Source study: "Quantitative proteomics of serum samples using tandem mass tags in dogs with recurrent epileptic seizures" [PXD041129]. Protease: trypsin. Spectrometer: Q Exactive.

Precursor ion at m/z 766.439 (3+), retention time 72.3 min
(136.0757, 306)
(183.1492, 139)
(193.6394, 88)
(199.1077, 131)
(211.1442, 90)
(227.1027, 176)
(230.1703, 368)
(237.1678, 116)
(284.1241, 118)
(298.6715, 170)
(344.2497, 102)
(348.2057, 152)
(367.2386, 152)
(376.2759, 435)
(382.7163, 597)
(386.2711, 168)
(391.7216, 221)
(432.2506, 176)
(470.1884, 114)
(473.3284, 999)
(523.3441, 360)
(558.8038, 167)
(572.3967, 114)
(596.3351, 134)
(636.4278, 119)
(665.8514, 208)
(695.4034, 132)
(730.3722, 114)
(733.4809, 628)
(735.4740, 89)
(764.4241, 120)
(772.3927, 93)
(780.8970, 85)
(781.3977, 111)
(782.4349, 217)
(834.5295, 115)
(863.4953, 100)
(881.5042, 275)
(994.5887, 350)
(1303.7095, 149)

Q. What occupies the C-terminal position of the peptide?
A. Lysine (K)

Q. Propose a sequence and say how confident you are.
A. (tmt)-HTQVSVLPEGGETPLFK(tmt)
Chance of being right: 99%
Lower-ranked matches: -

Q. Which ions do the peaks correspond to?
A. int. LP-CO = 183.1492, int. TP = 199.1077, int. LP = 211.1442, int. PE = 227.1027, tag ion = 230.1703, int. PEG = 284.1241, b3 2+ = 298.6715, b4 2+ = 348.2057, y1 = 376.2759, b5-H2O 2+ = 382.7163, b5 2+ = 391.7216, b6-H2O 2+ = 432.2506, int. PEGGE = 470.1884, y2 = 523.3441, b3 = 596.3351, y3 = 636.4278, b4 = 695.4034, y4 = 733.4809, b5-H2O = 764.4241, b5 = 782.4349, y5 = 834.5295, b6-H2O = 863.4953, b6 = 881.5042, b7 = 994.5887, y10 = 1303.7095

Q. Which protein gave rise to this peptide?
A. Gelsolin (GSN, A0A8I3P0N3), residues 463 to 479.

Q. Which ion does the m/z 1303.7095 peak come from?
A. Identity of m/z 1303.7095: y10 - the last 10 residues (PEGGETPLFK), charge 1+.

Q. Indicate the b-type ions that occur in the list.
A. b3, b4, b5, b6 and b7.